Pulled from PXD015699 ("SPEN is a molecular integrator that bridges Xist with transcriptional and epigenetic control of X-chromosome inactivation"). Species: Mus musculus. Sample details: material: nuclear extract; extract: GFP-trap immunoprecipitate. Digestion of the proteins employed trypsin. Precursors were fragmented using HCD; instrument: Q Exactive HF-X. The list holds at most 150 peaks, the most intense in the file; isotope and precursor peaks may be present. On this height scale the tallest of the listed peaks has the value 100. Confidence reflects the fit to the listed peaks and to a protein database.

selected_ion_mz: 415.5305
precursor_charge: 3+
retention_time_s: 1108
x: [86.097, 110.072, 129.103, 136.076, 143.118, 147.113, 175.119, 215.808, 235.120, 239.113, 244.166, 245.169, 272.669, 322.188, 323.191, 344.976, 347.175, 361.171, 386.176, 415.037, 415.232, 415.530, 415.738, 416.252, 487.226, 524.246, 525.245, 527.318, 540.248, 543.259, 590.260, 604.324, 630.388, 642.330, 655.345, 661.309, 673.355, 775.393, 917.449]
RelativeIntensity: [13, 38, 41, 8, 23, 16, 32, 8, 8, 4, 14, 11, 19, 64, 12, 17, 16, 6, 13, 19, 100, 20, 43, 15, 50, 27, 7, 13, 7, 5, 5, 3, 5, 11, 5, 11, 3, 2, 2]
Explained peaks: [(175.119, "y1+"), (322.188, "y2+"), (524.246, "y4+"), (661.309, "y5+"), (386.176, "b3+"), (487.226, "b4+"), (361.171, "b6++"), (415.530, "p+++"), (235.120, "int(PH)"), (110.072, "imm(H)"), (323.191, "y2+ iso1"), (525.245, "y4+ iso1")]
First choice: NRDTPHSDFR
P(correct): 99%
Calculated mass: 1243.5694 Da
Precursor mass error: +0.2 ppm
Explained intensity: 40%
Bonds covered: 6 of 9
Source protein: RNA binding motif protein 6 (Rbm6, S4R1W5)
Position in protein: 249-258
Order not shown by the fragments: N1-D3, S7-D8